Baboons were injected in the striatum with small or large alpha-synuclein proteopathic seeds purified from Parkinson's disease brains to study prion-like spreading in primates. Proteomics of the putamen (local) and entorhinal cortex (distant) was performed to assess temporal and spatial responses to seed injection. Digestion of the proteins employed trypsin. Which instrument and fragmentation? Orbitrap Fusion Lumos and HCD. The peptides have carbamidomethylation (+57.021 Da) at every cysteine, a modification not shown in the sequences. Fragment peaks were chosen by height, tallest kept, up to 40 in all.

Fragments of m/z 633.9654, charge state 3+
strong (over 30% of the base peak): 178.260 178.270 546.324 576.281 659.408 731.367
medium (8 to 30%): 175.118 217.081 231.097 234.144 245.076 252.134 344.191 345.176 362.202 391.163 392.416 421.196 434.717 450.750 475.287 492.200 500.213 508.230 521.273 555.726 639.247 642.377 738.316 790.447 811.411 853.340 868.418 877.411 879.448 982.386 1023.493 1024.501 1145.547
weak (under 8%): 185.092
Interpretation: M(ox)SM(ox)KEVDEQMLAIQSK
Est. probability: 0.99
Precursor mass error: -2.3 ppm; Share of listed intensity explained: 45%; Backbone bonds with an ion: 10 of 15; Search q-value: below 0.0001; Order taken from the database: M1-E5, S15-K16
Peak annotations:
internal DE-CO 217.081
y2 234.144
internal DE 245.076
y3-H2O 344.191
y3-NH3 345.176
y3 362.202
y8-H2O^2 450.750
y4 475.287
y5 546.324
b9^2 555.726
b5 639.247
y6-NH3 642.377
y6 659.408
b6 738.316
y7 790.447
b7 853.340
y15-NH3^2 868.418
b8 982.386
y10-NH3 1145.547